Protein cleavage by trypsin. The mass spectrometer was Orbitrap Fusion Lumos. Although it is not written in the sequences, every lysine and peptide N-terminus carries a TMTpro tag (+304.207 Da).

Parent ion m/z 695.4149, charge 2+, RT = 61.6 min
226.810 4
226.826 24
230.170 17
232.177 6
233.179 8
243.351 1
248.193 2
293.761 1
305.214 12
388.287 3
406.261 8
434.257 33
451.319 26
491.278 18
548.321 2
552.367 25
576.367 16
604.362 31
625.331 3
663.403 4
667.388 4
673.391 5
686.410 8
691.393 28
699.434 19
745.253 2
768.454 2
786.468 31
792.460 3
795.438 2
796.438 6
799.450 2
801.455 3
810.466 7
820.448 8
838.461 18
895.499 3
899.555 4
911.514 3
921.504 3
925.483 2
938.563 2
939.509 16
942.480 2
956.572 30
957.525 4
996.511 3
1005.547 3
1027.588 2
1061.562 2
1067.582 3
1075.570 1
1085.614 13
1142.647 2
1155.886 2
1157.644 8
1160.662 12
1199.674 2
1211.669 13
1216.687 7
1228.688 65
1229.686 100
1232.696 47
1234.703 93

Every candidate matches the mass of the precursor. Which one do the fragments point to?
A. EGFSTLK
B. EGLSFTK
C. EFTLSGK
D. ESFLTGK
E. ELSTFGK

Answer: B, EGLSFTK. Compare the matched b and y ions: 6 for A, 12 for B, 4 for C, 4 for D and 4 for E.

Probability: 0.99
Fragment annotation:
b1: 434.257
y4: 786.468
b3: 604.362
y6: 956.572
b4: 691.393
y1: 451.319
y2: 552.367
y3: 699.434
b5: 838.461
b2: 491.278
b6: 939.509
a3: 576.367
intact tag: 305.214
parent-H2O 2+: 686.410
b5-H2O: 820.448
a1: 406.261
a5: 810.466
y5: 899.555
a4: 663.403
b6-H2O: 921.504
a6: 911.514
y4-H2O: 768.454
y6-H2O: 938.563